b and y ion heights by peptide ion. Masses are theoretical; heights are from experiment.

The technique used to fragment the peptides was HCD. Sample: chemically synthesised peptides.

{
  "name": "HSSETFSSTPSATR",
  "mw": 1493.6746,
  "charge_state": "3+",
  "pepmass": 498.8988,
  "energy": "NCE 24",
  "m_z": [175.119, 225.098, 266.148, 316.672, 345.148, 347.204, 388.664, 434.236, 441.173, 531.289, 542.221, 632.336, 689.289, 719.368, 776.321, 806.400, 863.353, 964.401],
  "rel_int": [1, 2, 38, 5, 6, 2, 9, 7, 4, 100, 23, 10, 16, 11, 9, 8, 4, 4],
  "ion": ["y_1", "b_2", "y_5^2+", "y_6^2+", "b_6^2+", "y_3", "b_7^2+", "y_4", "b_4", "y_5", "b_5", "y_6", "b_6", "y_7", "b_7", "y_8", "b_8", "b_9"]
}

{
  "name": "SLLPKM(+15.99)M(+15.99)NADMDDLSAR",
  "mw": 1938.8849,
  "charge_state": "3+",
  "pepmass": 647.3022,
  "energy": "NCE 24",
  "m_z": [201.123, 314.207, 333.188, 404.187, 446.272, 474.238, 509.757, 561.299, 567.270, 676.326, 765.323, 807.367, 813.850, 870.392, 922.393, 993.431],
  "rel_int": [33, 16, 3, 1, 3, 2, 6, 4, 4, 9, 1, 7, 100, 25, 13, 2],
  "ion": ["b_2", "b_3", "y_3", "y_7^2+", "y_4", "b_8^2+", "b_9^2+", "y_5", "b_10^2+", "y_6", "y_13^2+", "y_7", "y_14^2+", "y_15^2+", "y_8", "y_9"]
}

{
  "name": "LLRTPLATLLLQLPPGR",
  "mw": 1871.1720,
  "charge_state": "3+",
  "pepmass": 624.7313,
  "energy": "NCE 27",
  "m_z": [175.119, 213.627, 227.175, 329.193, 334.198, 390.740, 426.246, 433.777, 490.319, 539.330, 546.861, 603.403, 667.389, 667.432, 694.461, 723.974, 765.498, 780.473, 849.537, 866.546, 893.557, 979.630, 1092.714, 1107.688, 1205.798, 1333.857, 1446.941],
  "rel_int": [1, 6, 4, 4, 1, 2, 100, 9, 30, 24, 38, 15, 27, 4, 2, 11, 3, 18, 1, 10, 5, 19, 15, 1, 5, 3, 2],
  "ion": ["y_1", "y_4^2+", "b_2", "y_3", "y_6^2+", "y_7^2+", "y_4", "b_8^2+", "b_9^2+", "y_5", "b_10^2+", "b_11^2+", "y_6", "b_12^2+", "b_6", "b_13^2+", "b_7", "y_7", "b_16^2+", "b_8", "y_8", "b_9", "b_10", "y_10", "b_11", "b_12", "b_13"]
}

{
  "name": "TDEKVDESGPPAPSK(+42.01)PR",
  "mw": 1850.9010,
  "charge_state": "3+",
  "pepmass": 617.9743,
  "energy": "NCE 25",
  "m_z": [217.082, 272.172, 313.685, 346.124, 397.730, 446.256, 474.219, 474.767, 481.209, 518.283, 529.309, 529.735, 573.288, 578.262, 613.780, 626.362, 688.315, 697.399, 753.899, 794.452, 817.357, 818.420, 875.934, 891.505, 904.389, 961.411, 1058.464, 1226.554],
  "rel_int": [6, 4, 32, 3, 5, 100, 2, 6, 6, 2, 3, 30, 3, 12, 18, 90, 4, 12, 2, 82, 4, 5, 1, 4, 5, 59, 2, 8],
  "ion": ["b_2", "y_2", "y_5^2+", "b_3", "y_7^2+", "y_8^2+", "b_4", "y_9^2+", "b_9^2+", "y_10^2+", "y_4", "b_10^2+", "b_5", "b_11^2+", "b_12^2+", "y_5", "b_6", "y_6", "y_14^2+", "y_7", "b_7", "y_15^2+", "y_16^2+", "y_8", "b_8", "b_9", "b_10", "b_12"]
}

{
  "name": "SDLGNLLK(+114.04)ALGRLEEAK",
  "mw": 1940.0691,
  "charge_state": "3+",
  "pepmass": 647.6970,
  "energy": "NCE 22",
  "m_z": [147.113, 203.066, 218.150, 316.150, 373.172, 401.725, 458.267, 487.215, 493.785, 600.299, 614.854, 671.396, 713.383, 727.938, 784.960, 797.949, 813.470, 862.471, 870.012, 897.989, 927.526, 1139.642],
  "rel_int": [1, 18, 12, 14, 4, 4, 3, 3, 5, 4, 12, 33, 2, 12, 19, 2, 100, 23, 53, 3, 4, 2],
  "ion": ["y_1", "b_2", "y_2", "b_3", "b_4", "y_7^2+", "y_8^2+", "b_5", "y_9^2+", "b_6", "y_10^2+", "y_11^2+", "b_7", "y_12^2+", "y_13^2+", "b_14^2+", "y_14^2+", "b_15^2+", "y_15^2+", "b_16^2+", "y_16^2+", "b_10"]
}

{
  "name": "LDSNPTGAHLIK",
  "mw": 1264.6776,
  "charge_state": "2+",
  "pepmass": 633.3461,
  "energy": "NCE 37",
  "m_z": [147.113, 229.118, 260.197, 316.150, 370.227, 373.281, 418.753, 430.193, 475.775, 510.340, 581.377, 638.398, 739.446, 756.352, 836.499, 893.411, 950.542, 1006.495, 1037.574, 1152.601],
  "rel_int": [24, 69, 12, 17, 1, 9, 31, 3, 1, 24, 6, 29, 27, 1, 100, 8, 7, 4, 11, 8],
  "ion": ["y_1", "b_2", "y_2", "b_3", "y_7^2+", "y_3", "y_8^2+", "b_4", "y_9^2+", "y_4", "y_5", "y_6", "y_7", "b_8", "y_8", "b_9", "y_9", "b_10", "y_10", "y_11"]
}

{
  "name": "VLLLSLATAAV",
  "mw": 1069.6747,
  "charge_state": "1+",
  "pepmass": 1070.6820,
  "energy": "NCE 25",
  "m_z": [213.160, 326.244, 439.328, 526.360, 545.329, 632.361, 639.444, 710.481, 745.445, 811.529, 858.529, 882.566, 953.603],
  "rel_int": [18, 66, 34, 100, 13, 23, 66, 87, 46, 56, 27, 58, 67],
  "ion": ["b_2", "b_3", "b_4", "b_5", "y_6", "y_7", "b_6", "b_7", "y_8", "b_8", "y_9", "b_9", "b_10"]
}

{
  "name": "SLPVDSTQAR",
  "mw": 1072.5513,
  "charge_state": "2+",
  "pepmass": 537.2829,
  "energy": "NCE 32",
  "m_z": [175.119, 201.123, 246.156, 298.176, 374.215, 437.225, 475.262, 562.294, 677.321, 776.390, 873.442],
  "rel_int": [2, 8, 2, 2, 4, 100, 6, 29, 74, 31, 53],
  "ion": ["y_1", "b_2", "y_2", "b_3", "y_3", "y_8^2+", "y_4", "y_5", "y_6", "y_7", "y_8"]
}

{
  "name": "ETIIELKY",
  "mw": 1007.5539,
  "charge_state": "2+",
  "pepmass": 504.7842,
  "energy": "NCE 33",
  "m_z": [182.081, 231.098, 310.176, 333.197, 344.182, 389.739, 414.247, 423.260, 440.263, 457.266, 552.303, 586.308, 665.387, 778.471, 879.519],
  "rel_int": [55, 27, 100, 10, 8, 2, 2, 58, 3, 6, 73, 3, 84, 23, 5],
  "ion": ["y_1", "b_2", "y_2", "y_5^2+", "b_3", "y_6^2+", "b_7^2+", "y_3", "y_7^2+", "b_4", "y_4", "b_5", "y_5", "y_6", "y_7"]
}

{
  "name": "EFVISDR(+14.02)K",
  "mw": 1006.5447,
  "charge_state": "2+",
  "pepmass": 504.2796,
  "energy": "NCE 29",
  "m_z": [147.113, 277.118, 316.690, 317.230, 366.224, 376.187, 432.257, 439.758, 489.271, 519.289, 632.373, 731.441, 861.446, 878.509],
  "rel_int": [2, 48, 14, 13, 22, 16, 9, 11, 1, 92, 100, 60, 2, 2],
  "ion": ["y_1", "b_2", "y_5^2+", "y_2", "y_6^2+", "b_3", "y_3", "y_7^2+", "b_4", "y_4", "y_5", "y_6", "b_7", "y_7"]
}